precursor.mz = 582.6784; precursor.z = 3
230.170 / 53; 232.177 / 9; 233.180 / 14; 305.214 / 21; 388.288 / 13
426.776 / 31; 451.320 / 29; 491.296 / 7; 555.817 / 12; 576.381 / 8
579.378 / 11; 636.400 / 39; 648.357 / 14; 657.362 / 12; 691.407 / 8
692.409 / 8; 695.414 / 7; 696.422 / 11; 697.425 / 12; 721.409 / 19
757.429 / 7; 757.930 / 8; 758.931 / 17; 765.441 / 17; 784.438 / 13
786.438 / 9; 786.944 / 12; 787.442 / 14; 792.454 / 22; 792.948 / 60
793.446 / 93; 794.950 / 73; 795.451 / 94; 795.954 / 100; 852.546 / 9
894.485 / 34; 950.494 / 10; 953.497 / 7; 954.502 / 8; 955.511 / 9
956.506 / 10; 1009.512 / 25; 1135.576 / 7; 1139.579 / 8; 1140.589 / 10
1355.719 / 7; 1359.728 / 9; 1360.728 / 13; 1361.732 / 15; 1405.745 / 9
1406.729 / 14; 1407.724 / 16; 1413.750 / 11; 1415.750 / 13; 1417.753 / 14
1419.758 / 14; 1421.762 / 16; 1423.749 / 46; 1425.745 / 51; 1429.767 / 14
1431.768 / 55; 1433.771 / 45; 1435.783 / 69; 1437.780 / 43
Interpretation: (tmtpro)-K(tmtpro)DEEGQK(tmtpro)
Posterior probability: 0.99
Mass error: -0.4 ppm
Share of listed intensity explained: 17%
Bonds covered: 6 of 6
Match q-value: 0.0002
Protein: PC4 and SFRS1-interacting protein (PSIP1, O75475)
Species: Homo sapiens
Measured neutral mass: 1745.013 Da
Peaks accounted for:
y1 +K(tmtpro): 451.320
y2 +Q: 579.378
y3 +G: 636.400
y4 +E: 765.441
y5 +E: 894.485
y6 +D: 1009.512
b2 +(tmtpro)-K(tmtpro)D: 852.546
b2++: 426.776
b3++ +E: 491.296
b4++ +E: 555.817
b6++ +GQ: 648.357
whole tag: 305.214

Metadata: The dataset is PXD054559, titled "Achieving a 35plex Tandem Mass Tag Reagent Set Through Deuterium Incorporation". Taxonomy: Homo sapiens. Recorded for this sample: material: cells. The digesting enzyme was trypsin. Spectra were acquired by HCD fragmentation.